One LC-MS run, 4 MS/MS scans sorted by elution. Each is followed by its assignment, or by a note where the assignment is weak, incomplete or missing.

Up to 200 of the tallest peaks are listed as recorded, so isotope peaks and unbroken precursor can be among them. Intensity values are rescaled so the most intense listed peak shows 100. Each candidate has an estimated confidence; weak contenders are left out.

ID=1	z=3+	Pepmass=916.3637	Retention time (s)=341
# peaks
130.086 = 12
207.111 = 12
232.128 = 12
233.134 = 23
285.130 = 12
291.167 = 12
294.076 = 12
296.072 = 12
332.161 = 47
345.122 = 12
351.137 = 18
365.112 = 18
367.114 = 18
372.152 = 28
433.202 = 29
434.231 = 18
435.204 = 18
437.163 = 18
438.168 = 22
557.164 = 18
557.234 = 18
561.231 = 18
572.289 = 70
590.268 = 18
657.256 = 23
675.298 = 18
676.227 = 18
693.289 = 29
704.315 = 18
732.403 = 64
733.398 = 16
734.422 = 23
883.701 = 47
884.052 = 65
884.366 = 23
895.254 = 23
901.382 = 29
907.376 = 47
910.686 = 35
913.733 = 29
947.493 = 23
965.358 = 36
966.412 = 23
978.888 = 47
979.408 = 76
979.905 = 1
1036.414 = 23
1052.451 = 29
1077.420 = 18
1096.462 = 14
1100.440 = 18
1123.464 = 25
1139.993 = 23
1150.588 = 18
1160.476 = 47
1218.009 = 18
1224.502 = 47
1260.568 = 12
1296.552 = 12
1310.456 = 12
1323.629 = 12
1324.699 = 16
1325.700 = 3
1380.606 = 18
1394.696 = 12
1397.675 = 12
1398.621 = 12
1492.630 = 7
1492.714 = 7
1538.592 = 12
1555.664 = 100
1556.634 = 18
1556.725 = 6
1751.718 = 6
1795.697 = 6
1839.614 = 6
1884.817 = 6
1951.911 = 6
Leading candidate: T[+79.9663]NSSSSFGSEGAPYATSAGGM[+15.9949]NDYHR (confidence 0.50) or TNS[+79.9663]SSSFGSEGAPYATSAGGM[+15.9949]NDYHR (confidence 0.15) or TNSS[+79.9663]SSFGSEGAPYATSAGGM[+15.9949]NDYHR (confidence 0.15)
Too few site-determining ions to place the modification firmly.
Precursor neutral mass: 2746.069 Da
Explained peaks, taking the likeliest candidate: {"590.268": "y_4", "704.315": "y_5", "1123.464": "y_10", "1224.502": "y_11", "1555.664": "y_14", "1052.451": "y_20++", "557.164": "b_5", "1218.009": "y_24-NH3++", "372.152": "b_4-H3PO4", "693.289": "b_7-H3PO4", "883.701": "p-H3PO4+++", "910.686": "p-NH3+++", "332.161": "APY internal"}

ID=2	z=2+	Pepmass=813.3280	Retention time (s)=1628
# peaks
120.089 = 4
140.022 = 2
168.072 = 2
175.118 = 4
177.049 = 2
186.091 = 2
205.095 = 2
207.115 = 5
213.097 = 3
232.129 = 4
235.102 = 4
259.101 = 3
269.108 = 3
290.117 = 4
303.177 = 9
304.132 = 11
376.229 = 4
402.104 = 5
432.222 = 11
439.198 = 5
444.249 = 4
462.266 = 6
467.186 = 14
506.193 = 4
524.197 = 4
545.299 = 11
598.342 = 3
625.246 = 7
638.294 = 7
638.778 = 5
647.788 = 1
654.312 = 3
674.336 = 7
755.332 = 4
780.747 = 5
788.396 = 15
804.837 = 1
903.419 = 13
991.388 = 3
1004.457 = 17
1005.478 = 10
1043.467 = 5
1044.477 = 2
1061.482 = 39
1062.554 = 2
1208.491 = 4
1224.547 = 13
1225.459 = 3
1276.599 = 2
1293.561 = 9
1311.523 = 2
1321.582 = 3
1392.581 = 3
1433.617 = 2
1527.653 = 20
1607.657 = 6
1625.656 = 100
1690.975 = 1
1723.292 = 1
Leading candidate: SFS[+79.9663]YGTDNELEAGR (confidence 0.95) or S[+79.9663]FSYGTDNELEAGR (confidence 0.05)
Too few site-determining ions to place the modification firmly.
Formula: C65H97N18O29P
Backbone bonds with an ion: 11 of 13
Precursor neutral mass: 1624.641 Da
Explained peaks, taking the likeliest candidate: {"175.118": "y_1", "303.177": "y_3", "432.222": "y_4", "545.299": "y_5", "674.336": "y_6", "788.396": "y_7", "903.419": "y_8", "1004.457": "y_9", "1061.482": "y_10", "1224.547": "y_11", "235.102": "b_2", "402.104": "b_3", "1043.467": "y_10-H2O", "1293.561": "y_12-H3PO4", "304.132": "b_3-H3PO4", "467.186": "b_4-H3PO4", "207.115": "a_2", "1044.477": "y_10-H2O iso1"}

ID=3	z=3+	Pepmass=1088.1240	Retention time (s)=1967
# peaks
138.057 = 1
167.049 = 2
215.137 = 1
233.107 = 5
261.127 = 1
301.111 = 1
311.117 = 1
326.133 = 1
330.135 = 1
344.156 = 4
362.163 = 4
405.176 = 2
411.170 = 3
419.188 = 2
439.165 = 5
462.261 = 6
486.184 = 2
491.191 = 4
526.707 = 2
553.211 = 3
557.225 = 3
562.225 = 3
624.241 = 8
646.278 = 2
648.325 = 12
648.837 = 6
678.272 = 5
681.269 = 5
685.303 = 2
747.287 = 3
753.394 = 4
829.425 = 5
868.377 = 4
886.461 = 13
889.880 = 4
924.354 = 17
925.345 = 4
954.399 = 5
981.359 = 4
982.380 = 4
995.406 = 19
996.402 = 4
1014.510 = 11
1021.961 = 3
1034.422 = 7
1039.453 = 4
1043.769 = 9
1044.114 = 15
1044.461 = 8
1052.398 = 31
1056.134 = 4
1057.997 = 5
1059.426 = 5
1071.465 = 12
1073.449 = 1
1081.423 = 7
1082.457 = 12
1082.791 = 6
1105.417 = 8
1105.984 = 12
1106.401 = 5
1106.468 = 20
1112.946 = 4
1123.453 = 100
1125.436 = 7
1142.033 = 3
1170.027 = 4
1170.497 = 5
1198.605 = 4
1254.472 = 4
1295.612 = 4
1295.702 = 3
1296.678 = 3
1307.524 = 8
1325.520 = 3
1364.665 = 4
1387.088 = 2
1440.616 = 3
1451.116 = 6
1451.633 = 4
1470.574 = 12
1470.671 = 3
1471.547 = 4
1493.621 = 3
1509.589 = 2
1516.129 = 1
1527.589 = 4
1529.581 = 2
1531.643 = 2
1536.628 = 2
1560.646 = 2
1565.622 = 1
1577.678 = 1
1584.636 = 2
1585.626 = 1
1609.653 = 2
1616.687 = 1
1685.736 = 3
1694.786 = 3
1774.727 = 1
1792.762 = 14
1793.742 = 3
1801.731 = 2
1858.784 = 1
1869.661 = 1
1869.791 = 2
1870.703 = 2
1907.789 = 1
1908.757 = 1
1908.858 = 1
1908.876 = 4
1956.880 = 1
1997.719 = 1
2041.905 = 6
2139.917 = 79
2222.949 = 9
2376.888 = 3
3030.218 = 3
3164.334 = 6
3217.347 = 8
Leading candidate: M[+15.9949]YQGGAGGGEGAAPSYGGTDS[+79.9663]PPSGAGPKIEEVD (confidence 0.95)
Formula: C133H201N36O56PS
Backbone bonds with an ion: 21 of 33
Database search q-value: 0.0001
Precursor neutral mass: 3261.350 Da
Explained peaks: {"362.163": "y_3", "491.191": "y_4", "829.425": "y_7", "886.461": "y_8", "1014.510": "y_10", "1198.605": "y_12", "648.325": "y_13++", "1577.678": "y_15", "868.377": "y_17++", "1792.762": "y_18", "2139.917": "y_21", "1105.984": "y_22++", "1170.027": "y_24++", "439.165": "b_3", "553.211": "b_5", "624.241": "b_6", "681.269": "b_7", "924.354": "b_10", "981.359": "b_11", "1052.398": "b_12", "1123.453": "b_13", "1307.524": "b_15", "1470.574": "b_16", "1527.589": "b_17", "1584.636": "b_18", "2376.888": "b_26", "1451.116": "b_31++", "3030.218": "b_32", "1364.665": "y_14-H3PO4", "1560.646": "y_15-NH3", "1694.786": "y_18-H3PO4", "1774.727": "y_18-H2O", "2041.905": "y_21-H3PO4", "1105.417": "b_13-H2O", "1106.401": "b_13-NH3", "1509.589": "b_17-H2O", "411.170": "a_3", "1082.457": "p-NH3+++", "405.176": "PSYG internal", "1082.791": "p-NH3+++ iso1", "1585.626": "b_18 iso1"}

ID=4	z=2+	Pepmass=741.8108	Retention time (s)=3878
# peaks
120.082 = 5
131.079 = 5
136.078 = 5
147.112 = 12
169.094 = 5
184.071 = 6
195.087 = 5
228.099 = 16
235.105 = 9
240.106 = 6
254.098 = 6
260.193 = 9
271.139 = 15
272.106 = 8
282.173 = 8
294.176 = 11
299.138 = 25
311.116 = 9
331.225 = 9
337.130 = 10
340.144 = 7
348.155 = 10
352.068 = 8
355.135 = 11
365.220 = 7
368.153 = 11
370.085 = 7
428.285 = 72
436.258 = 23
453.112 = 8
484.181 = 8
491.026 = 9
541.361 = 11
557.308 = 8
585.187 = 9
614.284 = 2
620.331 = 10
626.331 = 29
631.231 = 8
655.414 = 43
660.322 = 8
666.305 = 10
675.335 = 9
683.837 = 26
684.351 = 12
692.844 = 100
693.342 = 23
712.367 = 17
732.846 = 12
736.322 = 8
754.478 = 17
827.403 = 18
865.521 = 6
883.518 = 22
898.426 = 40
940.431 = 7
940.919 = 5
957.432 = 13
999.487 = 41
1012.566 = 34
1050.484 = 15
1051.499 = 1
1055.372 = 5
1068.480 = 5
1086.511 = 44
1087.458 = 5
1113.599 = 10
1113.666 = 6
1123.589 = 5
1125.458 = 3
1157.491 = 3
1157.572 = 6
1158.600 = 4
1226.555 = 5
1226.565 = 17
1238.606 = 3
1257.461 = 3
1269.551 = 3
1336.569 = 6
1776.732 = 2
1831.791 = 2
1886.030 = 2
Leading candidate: SAS[+79.9663]ASTADFEAAFK (confidence 0.75) or S[+79.9663]ASASTADFEAAFK (confidence 0.25)
Too few site-determining ions to place the modification firmly.
Precursor neutral mass: 1481.607 Da
Explained peaks, taking the likeliest candidate: {"147.112": "y_1", "294.176": "y_2", "365.220": "y_3", "436.258": "y_4", "712.367": "y_6", "827.403": "y_7", "898.426": "y_8", "999.487": "y_9", "1086.511": "y_10", "585.187": "b_6", "1068.480": "y_10-H2O", "1226.565": "y_12-H3PO4", "228.099": "b_3-H3PO4", "299.138": "b_4-H3PO4", "131.079": "a_2", "348.155": "FEA internal", "120.082": "imm. F"}

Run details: Phosphopeptide analysis by LC-MS/MS on a TripleTOF 5600; identification with Mascot and label-free quantification with Skyline. Conditions of this sample: organism: Physcomitrella patens. enzyme=trypsin. The mass spectrometer was TripleTOF 5600.